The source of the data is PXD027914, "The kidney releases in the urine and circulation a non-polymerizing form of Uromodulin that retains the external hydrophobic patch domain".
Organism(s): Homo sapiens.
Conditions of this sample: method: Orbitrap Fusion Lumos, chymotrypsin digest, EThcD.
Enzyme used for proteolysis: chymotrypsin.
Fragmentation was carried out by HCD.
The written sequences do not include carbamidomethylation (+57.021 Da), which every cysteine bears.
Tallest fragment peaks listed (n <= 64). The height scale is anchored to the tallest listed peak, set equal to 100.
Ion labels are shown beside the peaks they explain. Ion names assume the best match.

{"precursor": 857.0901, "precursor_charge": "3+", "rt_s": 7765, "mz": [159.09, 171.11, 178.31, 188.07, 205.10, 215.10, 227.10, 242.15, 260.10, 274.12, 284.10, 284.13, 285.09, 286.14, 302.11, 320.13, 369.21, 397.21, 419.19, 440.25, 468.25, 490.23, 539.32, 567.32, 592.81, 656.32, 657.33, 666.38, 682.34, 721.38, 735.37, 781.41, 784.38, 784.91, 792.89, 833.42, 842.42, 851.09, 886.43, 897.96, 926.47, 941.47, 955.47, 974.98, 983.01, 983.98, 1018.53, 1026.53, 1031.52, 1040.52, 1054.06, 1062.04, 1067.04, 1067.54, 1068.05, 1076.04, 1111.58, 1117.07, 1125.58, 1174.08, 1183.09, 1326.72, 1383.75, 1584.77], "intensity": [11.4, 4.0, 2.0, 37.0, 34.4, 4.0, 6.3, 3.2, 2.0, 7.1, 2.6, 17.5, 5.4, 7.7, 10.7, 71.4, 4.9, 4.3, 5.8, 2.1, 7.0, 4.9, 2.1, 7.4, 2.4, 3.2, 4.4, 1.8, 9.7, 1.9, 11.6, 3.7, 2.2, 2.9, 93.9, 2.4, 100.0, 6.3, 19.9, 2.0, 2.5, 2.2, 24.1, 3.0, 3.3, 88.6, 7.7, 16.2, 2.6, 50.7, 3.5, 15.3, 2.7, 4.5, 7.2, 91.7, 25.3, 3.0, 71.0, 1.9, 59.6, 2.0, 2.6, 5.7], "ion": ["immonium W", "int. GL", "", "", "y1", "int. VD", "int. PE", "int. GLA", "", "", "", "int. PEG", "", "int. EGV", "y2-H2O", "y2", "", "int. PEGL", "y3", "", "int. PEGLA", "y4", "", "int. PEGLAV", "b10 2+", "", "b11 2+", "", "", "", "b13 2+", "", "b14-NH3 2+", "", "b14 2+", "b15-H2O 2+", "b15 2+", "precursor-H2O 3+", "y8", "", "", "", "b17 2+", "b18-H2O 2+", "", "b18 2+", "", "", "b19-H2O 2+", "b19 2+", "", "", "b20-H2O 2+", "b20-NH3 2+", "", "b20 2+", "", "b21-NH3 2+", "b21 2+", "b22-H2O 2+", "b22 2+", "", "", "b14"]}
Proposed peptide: DGSQRERLIEEGVDVPEGLAVDW - 99%
Modified residues: none
Calculated mass: 2568.2456 Da
Precursor mass error: +1.1 ppm
Bond coverage: 11 of 22
From protein: Pro-epidermal growth factor (EGF, P01133)
Location: 542-564
Termini: one end was not made by the enzyme
Order taken from the database: D1-E10, G12-V13, P16-E17